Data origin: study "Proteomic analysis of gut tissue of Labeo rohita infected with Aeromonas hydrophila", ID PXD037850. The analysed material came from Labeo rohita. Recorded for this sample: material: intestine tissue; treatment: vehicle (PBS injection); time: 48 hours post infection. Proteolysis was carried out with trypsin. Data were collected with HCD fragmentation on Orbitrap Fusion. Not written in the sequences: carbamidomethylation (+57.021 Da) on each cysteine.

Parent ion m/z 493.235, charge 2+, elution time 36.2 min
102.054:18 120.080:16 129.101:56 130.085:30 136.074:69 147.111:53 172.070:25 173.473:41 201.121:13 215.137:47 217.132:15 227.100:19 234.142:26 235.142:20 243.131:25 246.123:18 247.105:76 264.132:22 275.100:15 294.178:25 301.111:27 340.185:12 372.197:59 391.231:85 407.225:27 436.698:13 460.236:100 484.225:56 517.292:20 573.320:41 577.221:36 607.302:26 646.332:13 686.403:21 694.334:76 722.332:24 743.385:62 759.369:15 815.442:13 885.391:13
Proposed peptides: {"QYSSEPFK": "99%"}
Cleavages seen: 5 of 7
Order not fixed by the main ion series: Q1-Y2, S4-E5
Peak labels: {"102.054": "imm. E", "120.080": "imm. F", "129.101": "y(1)-H2O", "130.085": "y(1)-NH3", "136.074": "imm. Y", "147.111": "y(1)", "264.132": "a(2)", "275.100": "b(2)-NH3", "294.178": "y(2)", "391.231": "y(3)", "484.225": "p-H2O^2+", "577.221": "b(5)-H2O", "607.302": "y(5)", "694.334": "y(6)"}
Apparently also in the isolation window: NGEILPESK, charge 2, m/z 493.76; its peaks: b(2) 172.070, y(2) 234.142, b(3) 301.111, y(4) 460.236, y(5) 573.320, y(6) 686.403, y(7) 815.442